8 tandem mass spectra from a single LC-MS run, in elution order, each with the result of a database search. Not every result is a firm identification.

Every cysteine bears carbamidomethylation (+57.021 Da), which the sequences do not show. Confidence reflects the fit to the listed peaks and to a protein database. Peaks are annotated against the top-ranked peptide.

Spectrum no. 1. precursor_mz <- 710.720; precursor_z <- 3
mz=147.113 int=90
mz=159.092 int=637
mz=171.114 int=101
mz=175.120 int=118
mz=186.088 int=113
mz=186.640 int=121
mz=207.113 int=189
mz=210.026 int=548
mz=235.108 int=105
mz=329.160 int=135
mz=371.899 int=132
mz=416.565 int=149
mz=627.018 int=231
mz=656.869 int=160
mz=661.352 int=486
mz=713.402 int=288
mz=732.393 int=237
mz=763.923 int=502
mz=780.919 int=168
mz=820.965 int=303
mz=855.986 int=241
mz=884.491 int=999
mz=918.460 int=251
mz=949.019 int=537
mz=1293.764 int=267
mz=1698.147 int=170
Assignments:
- y1 +R, 175.120
- y13 2+, 713.402
- y14 2+ +T, 763.923
- y16 2+ +AL, 855.986
- y17 2+ +G, 884.491
- b2 +YA, 235.108
- a2, 207.113
Call: YAQGALTLLNSLHASGTTRR
Estimated probability: 90%
Mods: none
Calculated monoisotopic mass: 2129.1341 Da
Source protein: glycogenin glucosyltransferase (gyg-2, O45819)
Position in protein: 14-33

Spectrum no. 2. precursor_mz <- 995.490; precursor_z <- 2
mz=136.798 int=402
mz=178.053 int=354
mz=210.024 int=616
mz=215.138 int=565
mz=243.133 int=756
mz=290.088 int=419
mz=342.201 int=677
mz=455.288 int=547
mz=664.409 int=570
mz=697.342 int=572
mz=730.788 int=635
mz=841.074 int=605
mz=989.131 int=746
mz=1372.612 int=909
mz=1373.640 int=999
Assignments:
- y12, 1372.612
- b2 +EI, 243.133
- b3 +V, 342.201
- b4 +L, 455.288
- a2, 215.138
Call: EIVLYEDASEEDHVLTK
Estimated probability: 90%
Mods: none
Calculated monoisotopic mass: 1988.9579 Da
Source protein: Probable N-acetylgalactosaminyltransferase 8 (gly-8, O45293)
Position in protein: 141-157

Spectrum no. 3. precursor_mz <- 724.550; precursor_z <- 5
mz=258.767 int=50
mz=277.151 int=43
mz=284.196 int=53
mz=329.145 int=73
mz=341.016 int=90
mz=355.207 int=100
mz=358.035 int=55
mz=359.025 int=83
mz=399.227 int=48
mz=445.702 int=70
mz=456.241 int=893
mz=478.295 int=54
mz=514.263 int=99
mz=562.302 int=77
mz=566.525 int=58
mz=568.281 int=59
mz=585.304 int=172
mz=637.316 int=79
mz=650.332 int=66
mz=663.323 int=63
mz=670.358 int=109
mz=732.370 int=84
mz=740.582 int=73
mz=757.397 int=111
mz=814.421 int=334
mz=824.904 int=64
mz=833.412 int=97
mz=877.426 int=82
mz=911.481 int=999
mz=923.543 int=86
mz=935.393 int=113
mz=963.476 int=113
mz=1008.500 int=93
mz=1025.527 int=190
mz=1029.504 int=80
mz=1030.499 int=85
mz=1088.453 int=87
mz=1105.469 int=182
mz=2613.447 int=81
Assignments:
- y3 +HAK, 355.207
- y6 +AML, 670.358
- y7 +S, 757.397
- y8 +G, 814.421
- y9 +P, 911.481
- y9 2+, 456.241
- y10 +N, 1025.527
- b5, 514.263
- b6 +A, 585.304
- b7 +F, 732.370
- y10-NH3, 1008.500
- b6-NH3, 568.281
- b11-NH3, 1088.453
- AQE internal, 329.145
Call: GKAQEAFSNGDFDTALTHFTAAIEANPGSAMLHAK
Estimated probability: 90%
Mods: none
Calculated monoisotopic mass: 3617.7209 Da
Source protein: STI1 domain-containing protein (hip-1, G5EE04)
Position in protein: 120-154

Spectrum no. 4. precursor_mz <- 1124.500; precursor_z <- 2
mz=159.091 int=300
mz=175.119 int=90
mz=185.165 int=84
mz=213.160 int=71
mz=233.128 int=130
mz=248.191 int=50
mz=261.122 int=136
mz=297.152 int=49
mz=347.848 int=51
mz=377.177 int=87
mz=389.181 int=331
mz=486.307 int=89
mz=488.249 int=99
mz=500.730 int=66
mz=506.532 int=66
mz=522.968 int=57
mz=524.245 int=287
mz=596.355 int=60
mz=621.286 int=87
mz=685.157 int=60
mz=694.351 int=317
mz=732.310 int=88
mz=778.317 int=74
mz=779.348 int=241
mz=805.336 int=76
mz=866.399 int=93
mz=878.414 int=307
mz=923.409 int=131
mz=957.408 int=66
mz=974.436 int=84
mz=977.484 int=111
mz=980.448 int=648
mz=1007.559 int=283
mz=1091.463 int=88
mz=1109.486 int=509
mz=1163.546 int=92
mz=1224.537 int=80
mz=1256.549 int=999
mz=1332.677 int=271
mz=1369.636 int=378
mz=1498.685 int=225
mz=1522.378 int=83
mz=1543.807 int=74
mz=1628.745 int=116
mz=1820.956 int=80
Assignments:
- y1 +R, 175.119
- y3 +SD, 377.177
- y4 +F, 524.245
- y6 +AV, 694.351
- y8 +GD, 866.399
- y9 +G, 923.409
- y10 +G, 980.448
- y11 +E, 1109.486
- y12 +F, 1256.549
- y13 +I, 1369.636
- y14 +E, 1498.685
- b6, 621.286
- y11-H2O, 1091.463
- b7-H2O, 732.310
- b9-H2O, 974.436
Call: TIGEGYEEIFEGGGDAVFSDR
Estimated probability: 99%
Mods: none
Calculated monoisotopic mass: 2246.9968 Da

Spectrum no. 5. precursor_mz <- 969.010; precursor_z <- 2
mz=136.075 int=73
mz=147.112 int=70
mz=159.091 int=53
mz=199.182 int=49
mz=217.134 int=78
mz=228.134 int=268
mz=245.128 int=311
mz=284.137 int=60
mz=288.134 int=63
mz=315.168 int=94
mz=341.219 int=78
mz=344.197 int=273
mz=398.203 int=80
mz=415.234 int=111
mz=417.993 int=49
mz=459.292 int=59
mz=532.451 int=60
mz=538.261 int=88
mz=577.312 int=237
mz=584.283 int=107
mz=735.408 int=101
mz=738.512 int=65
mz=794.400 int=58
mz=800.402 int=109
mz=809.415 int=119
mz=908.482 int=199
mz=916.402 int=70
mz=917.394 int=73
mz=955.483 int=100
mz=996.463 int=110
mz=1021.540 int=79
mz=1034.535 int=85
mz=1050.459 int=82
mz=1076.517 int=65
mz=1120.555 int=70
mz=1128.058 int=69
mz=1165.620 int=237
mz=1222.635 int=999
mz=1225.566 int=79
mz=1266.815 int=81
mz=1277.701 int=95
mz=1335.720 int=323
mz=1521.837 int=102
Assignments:
- y4, 538.261
- y7 +ASL, 809.415
- y8 +V, 908.482
- y11 +GSI, 1165.620
- y12 +G, 1222.635
- y13 +I, 1335.720
- b3 +NSL, 315.168
- b4-H2O, 398.203
- b5-H2O, 584.283
- IGG internal, 228.134
- TW internal, 288.134
- imm W, 159.091
Call: NSLTWIGGSIVASLDTFR
Estimated probability: 85%
Other possibilities: something unlisted [15%]
Mods: none
Calculated monoisotopic mass: 1936.0054 Da
Source protein: Actin (arp-1, Q9NA98)
Position in protein: 335-352

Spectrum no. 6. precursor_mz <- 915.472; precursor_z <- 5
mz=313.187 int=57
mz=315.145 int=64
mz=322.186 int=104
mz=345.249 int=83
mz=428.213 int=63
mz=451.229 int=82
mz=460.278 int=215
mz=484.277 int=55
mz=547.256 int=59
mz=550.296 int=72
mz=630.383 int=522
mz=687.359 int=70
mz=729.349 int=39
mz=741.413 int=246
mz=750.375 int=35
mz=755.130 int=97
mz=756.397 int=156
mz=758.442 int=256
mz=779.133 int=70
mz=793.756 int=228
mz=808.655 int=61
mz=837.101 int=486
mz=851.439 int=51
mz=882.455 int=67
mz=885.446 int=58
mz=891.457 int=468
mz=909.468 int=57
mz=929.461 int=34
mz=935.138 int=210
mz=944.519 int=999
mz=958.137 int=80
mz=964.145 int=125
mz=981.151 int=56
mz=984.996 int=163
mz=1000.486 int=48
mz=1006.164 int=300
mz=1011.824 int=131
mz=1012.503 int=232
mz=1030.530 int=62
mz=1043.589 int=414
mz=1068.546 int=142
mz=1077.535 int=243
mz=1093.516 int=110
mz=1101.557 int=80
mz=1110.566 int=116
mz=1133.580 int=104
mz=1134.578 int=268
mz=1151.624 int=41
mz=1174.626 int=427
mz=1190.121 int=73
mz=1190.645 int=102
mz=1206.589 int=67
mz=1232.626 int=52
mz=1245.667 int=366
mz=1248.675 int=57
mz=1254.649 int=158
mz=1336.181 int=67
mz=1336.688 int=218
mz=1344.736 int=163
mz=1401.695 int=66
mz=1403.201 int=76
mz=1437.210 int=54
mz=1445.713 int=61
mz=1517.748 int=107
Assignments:
- y3 +VVK, 345.249
- y4 +D, 460.278
- y6 +GL, 630.383
- y7 +Q, 758.442
- y8 +W, 944.519
- y9 +V, 1043.589
- y10 +M, 1174.626
- y11 +A, 1245.667
- y12 +V, 1344.736
- b3 +AHL, 322.186
- b4 +E, 451.229
- b5 +V, 550.296
- b6 +H, 687.359
- b9 +YQD, 1093.516
- b9 2+, 547.256
- b10 +L, 1206.589
- b16 2+, 984.996
- b19 2+ +PSL, 1133.580
- b20 2+ +I, 1190.121
- b20 3+, 793.756
- b21 2+ +E, 1254.649
- b22 2+ +Y, 1336.181
- b23 2+ +M, 1401.695
- b26 3+ +SSG, 1011.824
- y7-NH3, 741.413
- WQ internal, 315.145
Call: AHLEVHYQDLKDKPFFPSLIEYMSSGPVVAMVWQGLDVVK
Estimated probability: 99%
Mods: none
Calculated monoisotopic mass: 4572.3226 Da
Source protein: Nucleoside diphosphate kinase (ndk-1, Q93576)
Position in protein: 46-85

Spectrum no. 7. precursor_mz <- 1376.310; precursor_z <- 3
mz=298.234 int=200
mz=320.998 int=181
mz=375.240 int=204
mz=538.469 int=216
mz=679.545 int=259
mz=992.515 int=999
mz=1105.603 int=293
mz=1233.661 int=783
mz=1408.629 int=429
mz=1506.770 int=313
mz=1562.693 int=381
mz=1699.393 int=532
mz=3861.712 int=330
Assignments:
- y8, 992.515
- y9 +I, 1105.603
- y11 +GA, 1233.661
- y13 +SW, 1506.770
Call: WIHPEIENPEYTPDDELYSYESWGAIGFDLWQVK
Estimated probability: 60%
Other possibilities: something unlisted [40%]

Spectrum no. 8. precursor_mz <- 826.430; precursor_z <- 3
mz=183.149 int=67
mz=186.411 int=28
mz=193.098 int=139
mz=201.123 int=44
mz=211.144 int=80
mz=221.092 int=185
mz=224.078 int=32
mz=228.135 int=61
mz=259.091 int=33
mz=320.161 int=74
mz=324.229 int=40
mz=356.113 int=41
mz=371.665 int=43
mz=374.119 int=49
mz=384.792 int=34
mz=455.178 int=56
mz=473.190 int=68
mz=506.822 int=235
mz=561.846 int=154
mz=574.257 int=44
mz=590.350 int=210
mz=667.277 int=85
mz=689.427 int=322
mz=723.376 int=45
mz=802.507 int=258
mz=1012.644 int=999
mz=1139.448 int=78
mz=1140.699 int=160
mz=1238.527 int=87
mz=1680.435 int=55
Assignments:
- y6, 590.350
- y7 +V, 689.427
- y8 +L, 802.507
- y10 +PL, 1012.644
- y10 2+, 506.822
- y11 +Q, 1140.699
- b2 +GY, 221.092
- b3 +V, 320.161
- b6 +TDM, 667.277
- b10, 1139.448
- b11 +V, 1238.527
- y4-NH3 2+, 201.123
- y11-H2O 2+, 561.846
- a2, 193.098
- PL-CO internal, 183.149
- PL internal, 211.144
- VQ internal, 228.135
- EE internal, 259.091
- PLL internal, 324.229
- EED internal, 374.119
- VEED internal, 473.190
Call: GYVTDMVEEDVVQPLLVTASAIK
Estimated probability: 90%
Mods: none
Calculated monoisotopic mass: 2476.2771 Da
Source protein: T-complex protein 1 subunit delta (cct-4, P47208)
Position in protein: 498-520

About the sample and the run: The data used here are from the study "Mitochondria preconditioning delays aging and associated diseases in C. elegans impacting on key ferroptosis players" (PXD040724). Sample from Caenorhabditis elegans. Sample conditions: material: whole worms; extract: tryptic digest of worm lysate. Digested with trypsin. Instrument used: Q Exactive.